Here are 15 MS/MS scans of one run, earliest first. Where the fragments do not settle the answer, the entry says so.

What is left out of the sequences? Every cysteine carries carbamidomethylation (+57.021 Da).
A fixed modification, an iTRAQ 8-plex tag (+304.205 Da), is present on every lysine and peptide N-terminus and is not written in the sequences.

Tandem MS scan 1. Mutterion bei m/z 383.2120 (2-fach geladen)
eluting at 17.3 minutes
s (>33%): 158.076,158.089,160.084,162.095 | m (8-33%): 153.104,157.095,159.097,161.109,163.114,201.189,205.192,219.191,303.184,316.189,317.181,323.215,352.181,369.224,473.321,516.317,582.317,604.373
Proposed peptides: unknown

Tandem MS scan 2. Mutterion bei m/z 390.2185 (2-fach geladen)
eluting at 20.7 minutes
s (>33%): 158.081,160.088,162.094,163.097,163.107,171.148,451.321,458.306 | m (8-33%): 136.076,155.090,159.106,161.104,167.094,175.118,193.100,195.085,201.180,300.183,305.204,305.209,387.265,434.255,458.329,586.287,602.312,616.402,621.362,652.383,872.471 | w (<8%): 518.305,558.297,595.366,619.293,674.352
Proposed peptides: none found

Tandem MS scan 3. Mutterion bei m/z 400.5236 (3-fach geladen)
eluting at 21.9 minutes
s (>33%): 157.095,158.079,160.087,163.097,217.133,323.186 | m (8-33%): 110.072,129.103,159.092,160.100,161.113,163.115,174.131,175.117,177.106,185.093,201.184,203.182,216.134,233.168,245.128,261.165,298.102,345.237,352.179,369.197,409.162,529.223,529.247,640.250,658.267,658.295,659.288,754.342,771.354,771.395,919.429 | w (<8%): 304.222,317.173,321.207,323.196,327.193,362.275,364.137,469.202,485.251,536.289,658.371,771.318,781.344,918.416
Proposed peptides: none found

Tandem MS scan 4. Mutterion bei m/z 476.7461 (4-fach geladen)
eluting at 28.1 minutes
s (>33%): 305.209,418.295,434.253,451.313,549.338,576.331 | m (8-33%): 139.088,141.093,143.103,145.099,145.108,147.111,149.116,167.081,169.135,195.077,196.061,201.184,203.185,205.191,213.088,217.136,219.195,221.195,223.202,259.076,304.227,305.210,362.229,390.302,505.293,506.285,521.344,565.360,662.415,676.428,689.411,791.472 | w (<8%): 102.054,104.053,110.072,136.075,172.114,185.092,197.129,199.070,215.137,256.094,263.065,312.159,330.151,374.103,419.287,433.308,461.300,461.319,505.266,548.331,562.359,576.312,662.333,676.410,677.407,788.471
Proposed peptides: no peptide assigned

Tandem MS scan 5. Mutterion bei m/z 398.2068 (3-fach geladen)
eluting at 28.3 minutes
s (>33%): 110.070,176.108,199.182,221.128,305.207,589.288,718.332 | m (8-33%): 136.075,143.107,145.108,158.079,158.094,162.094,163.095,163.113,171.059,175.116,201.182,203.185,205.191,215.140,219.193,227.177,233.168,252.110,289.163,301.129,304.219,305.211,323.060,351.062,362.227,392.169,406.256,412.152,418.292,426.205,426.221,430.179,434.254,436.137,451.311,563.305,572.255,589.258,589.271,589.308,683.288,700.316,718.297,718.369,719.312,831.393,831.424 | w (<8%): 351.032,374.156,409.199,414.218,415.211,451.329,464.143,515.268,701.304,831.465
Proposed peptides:
1) GGQGGGWGGR (0.50)
2) anything else (0.50)
Fragment matches: 175.12: y1+, 289.16: y3+, 589.29: y6+, 831.39: y9+, 718.37: b6+, 158.09: y1-NH3+, 572.26: y6-NH3+, 305.21: tag ion

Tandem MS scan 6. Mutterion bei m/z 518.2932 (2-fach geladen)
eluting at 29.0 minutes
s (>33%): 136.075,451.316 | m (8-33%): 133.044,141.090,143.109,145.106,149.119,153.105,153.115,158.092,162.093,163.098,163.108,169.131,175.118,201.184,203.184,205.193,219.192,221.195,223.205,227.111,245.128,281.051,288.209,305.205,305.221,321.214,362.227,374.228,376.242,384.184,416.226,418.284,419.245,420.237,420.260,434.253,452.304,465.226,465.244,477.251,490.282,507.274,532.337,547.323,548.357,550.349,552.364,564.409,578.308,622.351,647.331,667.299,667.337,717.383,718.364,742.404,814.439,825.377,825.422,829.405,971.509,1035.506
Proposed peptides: not identified

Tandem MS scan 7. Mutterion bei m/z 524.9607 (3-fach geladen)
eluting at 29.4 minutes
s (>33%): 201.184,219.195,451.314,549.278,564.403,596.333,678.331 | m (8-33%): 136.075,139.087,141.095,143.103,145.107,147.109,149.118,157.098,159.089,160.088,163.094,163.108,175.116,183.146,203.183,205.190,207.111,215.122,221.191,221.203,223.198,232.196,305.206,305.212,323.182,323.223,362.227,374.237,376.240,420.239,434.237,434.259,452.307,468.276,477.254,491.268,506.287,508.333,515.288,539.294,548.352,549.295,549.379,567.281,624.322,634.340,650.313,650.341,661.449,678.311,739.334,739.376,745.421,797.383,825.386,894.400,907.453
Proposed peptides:
1) EDEFSPLK (0.98)
Formula: C57[13C]14H113N15[15N]2O22
Theoretical neutral mass: 1571.8656 Da
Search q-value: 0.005
Fragment matches: 451.31: y1+, 564.40: y2+, 661.45: y3+, 549.28: b2+, 825.39: b4+, 894.40: b5-H2O+, 305.21: tag ion

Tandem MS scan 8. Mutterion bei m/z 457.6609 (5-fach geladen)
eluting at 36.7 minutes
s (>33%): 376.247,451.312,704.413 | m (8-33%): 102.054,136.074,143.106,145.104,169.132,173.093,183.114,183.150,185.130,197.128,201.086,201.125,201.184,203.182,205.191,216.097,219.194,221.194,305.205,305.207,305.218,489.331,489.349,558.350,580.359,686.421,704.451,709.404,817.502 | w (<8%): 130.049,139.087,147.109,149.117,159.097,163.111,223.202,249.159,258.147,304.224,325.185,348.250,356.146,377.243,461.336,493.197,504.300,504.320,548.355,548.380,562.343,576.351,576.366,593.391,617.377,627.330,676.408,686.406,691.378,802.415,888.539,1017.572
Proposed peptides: no confident match

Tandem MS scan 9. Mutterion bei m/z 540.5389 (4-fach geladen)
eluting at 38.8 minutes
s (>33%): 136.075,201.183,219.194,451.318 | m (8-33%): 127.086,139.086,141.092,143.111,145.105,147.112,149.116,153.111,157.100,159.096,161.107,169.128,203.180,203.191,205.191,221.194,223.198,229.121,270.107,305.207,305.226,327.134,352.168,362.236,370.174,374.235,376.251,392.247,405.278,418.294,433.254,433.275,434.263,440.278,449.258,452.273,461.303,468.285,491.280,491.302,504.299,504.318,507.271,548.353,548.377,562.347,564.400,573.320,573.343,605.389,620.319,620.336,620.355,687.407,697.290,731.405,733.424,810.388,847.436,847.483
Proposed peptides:
1) WELNPGDGAFYGPK (0.20)
2) GGHPEGPWAPYASPK (0.10)
3) anything else (0.70)
Fragment matches for the first candidate: 451.32: y1+, 548.38: y2+, 605.39: y3+, 491.30: b1+, 620.34: b2+, 733.42: b3+, 327.13: int PGDG, 136.08: Imm-Y

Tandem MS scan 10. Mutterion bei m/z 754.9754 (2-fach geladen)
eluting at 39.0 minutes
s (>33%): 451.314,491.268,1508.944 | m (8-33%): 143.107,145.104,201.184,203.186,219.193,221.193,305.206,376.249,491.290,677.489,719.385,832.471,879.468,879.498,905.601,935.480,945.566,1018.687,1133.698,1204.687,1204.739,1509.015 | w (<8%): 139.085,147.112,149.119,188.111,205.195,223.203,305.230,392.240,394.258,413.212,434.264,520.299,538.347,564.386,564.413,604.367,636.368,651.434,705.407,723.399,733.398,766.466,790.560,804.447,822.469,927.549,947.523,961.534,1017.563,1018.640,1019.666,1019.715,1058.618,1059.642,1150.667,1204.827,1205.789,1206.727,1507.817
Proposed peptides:
1) AVEEVILK (0.70)
2) anything else (0.30)
Fragment matches: 451.31: y1+, 564.41: y2+, 677.49: y3+, 905.60: y5+, 1133.70: y7+, 376.25: b1+, 604.37: b3+, 733.40: b4+, 832.47: b5+, 945.57: b6+, 927.55: b6-H2O+, 705.41: a4+, 1508.94: prec+

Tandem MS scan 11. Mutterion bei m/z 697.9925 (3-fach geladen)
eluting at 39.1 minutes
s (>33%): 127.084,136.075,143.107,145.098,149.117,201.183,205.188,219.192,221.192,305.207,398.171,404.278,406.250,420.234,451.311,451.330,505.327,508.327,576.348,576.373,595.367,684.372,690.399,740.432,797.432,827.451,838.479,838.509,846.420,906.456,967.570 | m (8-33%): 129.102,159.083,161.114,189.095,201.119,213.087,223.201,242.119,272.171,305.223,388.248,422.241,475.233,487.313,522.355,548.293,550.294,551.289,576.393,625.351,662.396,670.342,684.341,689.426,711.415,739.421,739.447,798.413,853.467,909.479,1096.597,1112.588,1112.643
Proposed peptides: none found

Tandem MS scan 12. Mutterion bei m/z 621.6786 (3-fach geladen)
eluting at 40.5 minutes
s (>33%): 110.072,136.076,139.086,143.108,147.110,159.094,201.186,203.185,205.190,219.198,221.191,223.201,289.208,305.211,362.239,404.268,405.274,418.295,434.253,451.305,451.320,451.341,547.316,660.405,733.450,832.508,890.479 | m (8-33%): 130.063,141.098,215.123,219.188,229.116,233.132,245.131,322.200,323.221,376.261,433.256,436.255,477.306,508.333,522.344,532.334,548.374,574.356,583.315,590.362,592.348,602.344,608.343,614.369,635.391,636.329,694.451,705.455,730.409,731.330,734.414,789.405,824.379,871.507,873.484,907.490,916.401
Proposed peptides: no peptide assigned

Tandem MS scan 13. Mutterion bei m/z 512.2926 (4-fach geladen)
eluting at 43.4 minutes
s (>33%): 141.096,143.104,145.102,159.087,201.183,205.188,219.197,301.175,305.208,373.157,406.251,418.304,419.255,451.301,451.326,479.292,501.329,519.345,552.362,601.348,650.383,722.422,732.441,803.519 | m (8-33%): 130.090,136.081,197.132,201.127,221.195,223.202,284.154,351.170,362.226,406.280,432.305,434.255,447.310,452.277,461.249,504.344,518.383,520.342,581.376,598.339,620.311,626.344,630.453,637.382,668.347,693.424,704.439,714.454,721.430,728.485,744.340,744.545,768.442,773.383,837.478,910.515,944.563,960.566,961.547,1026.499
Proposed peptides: unassigned

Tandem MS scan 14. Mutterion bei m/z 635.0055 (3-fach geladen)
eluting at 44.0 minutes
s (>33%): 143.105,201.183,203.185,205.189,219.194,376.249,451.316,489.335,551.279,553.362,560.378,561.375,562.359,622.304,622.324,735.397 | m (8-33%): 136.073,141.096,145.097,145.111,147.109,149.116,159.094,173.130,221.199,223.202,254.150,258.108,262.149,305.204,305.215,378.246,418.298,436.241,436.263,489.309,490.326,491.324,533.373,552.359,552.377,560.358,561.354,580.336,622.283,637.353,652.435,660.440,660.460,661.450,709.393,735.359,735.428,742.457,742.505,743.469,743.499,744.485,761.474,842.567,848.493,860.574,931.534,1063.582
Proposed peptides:
1) MDAILTNMEEK (0.80)
2) anything else (0.20)
Fragment matches: 451.32: y1+, 709.39: y3+, 551.28: b2+, 622.32: b3+, 735.40: b4+, 848.49: b5+, 1063.58: b7+, 562.36: y2-H2O+, 931.53: b6-H2O+

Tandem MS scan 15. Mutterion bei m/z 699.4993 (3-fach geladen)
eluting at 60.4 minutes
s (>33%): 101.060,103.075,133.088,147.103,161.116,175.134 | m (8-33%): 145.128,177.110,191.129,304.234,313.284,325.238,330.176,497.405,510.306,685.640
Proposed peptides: unassigned

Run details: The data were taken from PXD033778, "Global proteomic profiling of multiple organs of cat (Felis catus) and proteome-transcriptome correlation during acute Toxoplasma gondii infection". Organism(s): Felis catus. Sample details: time: 7 days post-infection. Cleaved with trypsin. The spectra were recorded on TripleTOF 5600.